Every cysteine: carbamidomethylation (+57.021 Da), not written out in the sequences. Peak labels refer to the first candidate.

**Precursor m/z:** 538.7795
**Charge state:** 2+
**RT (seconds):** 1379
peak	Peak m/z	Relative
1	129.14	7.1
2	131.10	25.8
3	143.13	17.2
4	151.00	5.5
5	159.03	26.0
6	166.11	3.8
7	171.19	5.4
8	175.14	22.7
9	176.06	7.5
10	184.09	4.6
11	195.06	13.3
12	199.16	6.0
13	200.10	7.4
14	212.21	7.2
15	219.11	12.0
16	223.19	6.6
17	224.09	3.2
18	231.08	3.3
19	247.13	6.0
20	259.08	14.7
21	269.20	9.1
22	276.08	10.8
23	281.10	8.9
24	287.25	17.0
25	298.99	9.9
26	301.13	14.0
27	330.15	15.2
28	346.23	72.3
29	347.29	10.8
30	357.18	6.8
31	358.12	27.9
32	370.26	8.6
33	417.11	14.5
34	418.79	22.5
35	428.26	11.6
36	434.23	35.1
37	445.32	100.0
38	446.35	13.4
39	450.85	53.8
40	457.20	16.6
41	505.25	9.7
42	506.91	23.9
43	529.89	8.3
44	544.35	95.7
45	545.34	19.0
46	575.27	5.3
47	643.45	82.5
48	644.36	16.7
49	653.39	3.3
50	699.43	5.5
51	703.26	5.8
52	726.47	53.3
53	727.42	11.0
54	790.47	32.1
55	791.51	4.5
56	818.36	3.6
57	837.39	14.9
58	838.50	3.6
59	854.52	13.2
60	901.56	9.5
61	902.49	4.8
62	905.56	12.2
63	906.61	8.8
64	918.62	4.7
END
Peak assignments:
  175.14 y1
  346.23 y3
  445.32 y4
  544.35 y5
  643.45 y6
  790.47 y7
  918.62 y8
  159.03 b2
  287.25 b3
  434.23 b4
  902.49 b9
  428.26 y4-NH3
  269.20 b3-H2O
  417.11 b4-NH3
  131.10 a2
  505.25 a5
  529.89 precursor-H2O^2
  446.35 y4 iso1
  545.34 y5 iso1
  644.36 y6 iso1
  791.51 y7 iso1
Rank 1: SAQM[Oxidation]VVVGNR (99%)
Precursor error: +0.0 ppm | Intensity explained: 55% | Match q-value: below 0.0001 | Organism: Mycolicibacterium smegmatis | Neutral mass: 1075.544 Da | Residues whose order the peaks leave open: S1-A2, G8-N9

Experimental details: Sample from Mycolicibacterium smegmatis. Sample conditions: material: whole cells; medium: Middlebrook 7H9; time: mid-exponential phase (OD600 0.8); genotype: nagA deletion mutant. Digestion of the proteins employed trypsin. Instrument: Orbitrap Fusion. Low-resolution MS/MS; allow 0.5 m/z on fragment masses.